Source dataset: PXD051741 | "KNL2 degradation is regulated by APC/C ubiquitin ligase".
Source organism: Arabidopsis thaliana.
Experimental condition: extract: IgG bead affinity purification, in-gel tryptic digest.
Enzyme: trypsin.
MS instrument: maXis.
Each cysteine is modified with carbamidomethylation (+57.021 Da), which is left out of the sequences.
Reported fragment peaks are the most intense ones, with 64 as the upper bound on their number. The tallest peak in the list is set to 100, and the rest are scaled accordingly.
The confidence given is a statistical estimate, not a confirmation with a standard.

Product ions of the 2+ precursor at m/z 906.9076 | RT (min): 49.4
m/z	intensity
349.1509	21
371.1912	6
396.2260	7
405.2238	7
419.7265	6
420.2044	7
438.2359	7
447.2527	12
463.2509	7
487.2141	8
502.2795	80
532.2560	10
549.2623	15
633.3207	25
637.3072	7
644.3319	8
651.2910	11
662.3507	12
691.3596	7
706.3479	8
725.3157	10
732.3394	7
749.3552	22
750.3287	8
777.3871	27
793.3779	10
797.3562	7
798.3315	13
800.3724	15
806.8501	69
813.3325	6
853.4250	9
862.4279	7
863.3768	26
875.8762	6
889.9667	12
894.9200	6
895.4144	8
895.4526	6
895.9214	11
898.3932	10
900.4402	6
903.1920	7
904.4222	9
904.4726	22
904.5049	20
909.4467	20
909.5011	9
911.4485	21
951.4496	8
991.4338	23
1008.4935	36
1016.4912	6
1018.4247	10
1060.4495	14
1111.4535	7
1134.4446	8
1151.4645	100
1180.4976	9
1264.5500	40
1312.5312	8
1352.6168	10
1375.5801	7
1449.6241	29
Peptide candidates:
#1 SIYGQLCQDDMPMVR (confidence 99%)
Monoisotopic mass: 1811.8005 Da
Intensity explained: 52%
Bond coverage: 9 of 14
Measured neutral mass: 1811.801 Da
Order taken from the database: S1-I2, G4-Q5, M13-R15
Peak labels: 1151.4645 = y9; 502.2795 = y4; 806.8501 = y13++; 1264.5500 = y10; 1449.6241 = y12; 863.3768 = y7; 633.3207 = y5; 991.4338 = y8; 349.1509 = int. YGQ; 549.2623 = b5; 798.3315 = y13-NH3++; 662.3507 = b6; 725.3157 = y12++; 898.3932 = prec-NH3++; 1180.4976 = b10; 1134.4446 = y9-NH3; 644.3319 = b6-H2O; 487.2141 = y8-H2O++; 405.2238 = y3; 1375.5801 = y11-NH3